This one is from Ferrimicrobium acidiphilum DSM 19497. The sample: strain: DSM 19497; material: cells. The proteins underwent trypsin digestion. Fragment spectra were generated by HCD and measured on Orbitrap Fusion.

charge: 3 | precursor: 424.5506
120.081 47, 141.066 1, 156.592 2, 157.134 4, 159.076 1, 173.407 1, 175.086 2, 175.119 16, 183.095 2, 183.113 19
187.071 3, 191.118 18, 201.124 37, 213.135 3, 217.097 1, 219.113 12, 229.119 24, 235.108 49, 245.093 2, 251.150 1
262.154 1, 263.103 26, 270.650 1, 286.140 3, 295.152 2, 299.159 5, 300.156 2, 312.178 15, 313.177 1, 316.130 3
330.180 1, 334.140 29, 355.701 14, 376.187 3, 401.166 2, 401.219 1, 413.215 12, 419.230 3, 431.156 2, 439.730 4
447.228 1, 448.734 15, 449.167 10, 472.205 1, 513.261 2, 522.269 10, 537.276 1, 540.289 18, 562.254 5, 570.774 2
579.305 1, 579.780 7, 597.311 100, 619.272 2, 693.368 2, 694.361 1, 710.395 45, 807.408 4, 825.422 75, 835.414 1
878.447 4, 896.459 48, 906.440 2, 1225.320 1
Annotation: immonium F (120.08) | y2^2 (156.59) | int. AD-CO (159.08) | y1 (175.12) | int. AD (187.07) | int. FA-CO (191.12) | a2 (201.12) | y3^2 (213.14) | int. FA (219.11) | b2 (229.12) | int. DF-CO (235.11) | int. LH (251.15) | int. DF (263.10) | y4^2 (270.65) | int. DLG (286.14) | y2-NH3 (295.15) | y5^2 (299.16) | int. ADL (300.16) | y2 (312.18) | int. DFA (334.14) | y6^2 (355.70) | b3 (376.19) | int. DLGD (401.17) | y7^2 (413.22) | a4 (419.23) | y8-H2O^2 (439.73) | b4 (447.23) | y8^2 (448.73) | int. DFAD (449.17) | y9-H2O^2 (513.26) | y9^2 (522.27) | y4 (540.29) | b5 (562.25) | y10-H2O^2 (570.77) | y5-H2O (579.31) | y10^2 (579.78) | y5 (597.31) | y6-NH3 (693.37) | y6 (710.40) | y7-H2O (807.41) | y7 (825.42) | y8-H2O (878.45) | y8 (896.46)
Putative peptide: LDFADLGDLHR
ID confidence: near certain
Other candidates: none in contention
Modified residues: none
Calculated monoisotopic mass: 1270.6306 Da
Precursor error: -0.5 ppm
Intensity explained: 93%
Bonds covered: 10 of 10
Protein match: Chromosome-partitioning protein Spo0J (spo0C, A0A0D8FU15)
Position in protein: 278-288
Taxon: Ferrimicrobium acidiphilum
Residues the ladder does not order: none